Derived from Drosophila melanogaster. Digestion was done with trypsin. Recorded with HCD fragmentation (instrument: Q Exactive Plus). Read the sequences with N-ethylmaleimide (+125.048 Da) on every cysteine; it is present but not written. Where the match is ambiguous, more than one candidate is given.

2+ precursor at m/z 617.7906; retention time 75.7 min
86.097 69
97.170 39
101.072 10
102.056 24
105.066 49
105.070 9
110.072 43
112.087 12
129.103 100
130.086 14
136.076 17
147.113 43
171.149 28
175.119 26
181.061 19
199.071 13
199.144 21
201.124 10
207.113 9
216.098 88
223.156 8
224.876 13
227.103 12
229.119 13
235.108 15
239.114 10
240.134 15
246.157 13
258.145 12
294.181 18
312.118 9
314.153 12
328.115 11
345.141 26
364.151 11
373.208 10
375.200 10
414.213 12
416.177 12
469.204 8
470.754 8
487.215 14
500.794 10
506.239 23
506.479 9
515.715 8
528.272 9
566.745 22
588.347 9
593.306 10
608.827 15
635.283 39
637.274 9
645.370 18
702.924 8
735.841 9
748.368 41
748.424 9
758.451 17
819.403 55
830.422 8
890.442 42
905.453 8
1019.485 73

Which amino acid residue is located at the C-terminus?
Arginine, symbol R.

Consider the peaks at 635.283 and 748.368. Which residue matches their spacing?
The gap equals 113.085 and corresponds to leucine or isoleucine (L/I), which has a residue mass of 113.084.

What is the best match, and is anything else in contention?
* SQEAALEMEAR | confident

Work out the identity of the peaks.
imm. L/I at 86.097, imm. Q at 101.072, imm. E at 102.056, imm. R-NH3 at 112.087, y(1) at 175.119, b(2)-NH3 at 199.071, b(2) at 216.098, y(2) at 246.157, b(3)-NH3 at 328.115, b(3) at 345.141, y(3) at 375.200, b(4) at 416.177, b(5)-H2O at 469.204, b(5) at 487.215, y(4) at 506.239, y(5) at 635.283, y(6) at 748.368, y(7) at 819.403, y(8) at 890.442, y(9) at 1019.485

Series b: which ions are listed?
b2, b3, b4 and b5.

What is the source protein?
Protein disks lost (dlt, Q8T626), residues 259 to 269.

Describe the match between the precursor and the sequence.
The computed m/z is 617.7903; the error is therefore +0.6 ppm.

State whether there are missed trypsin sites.
No.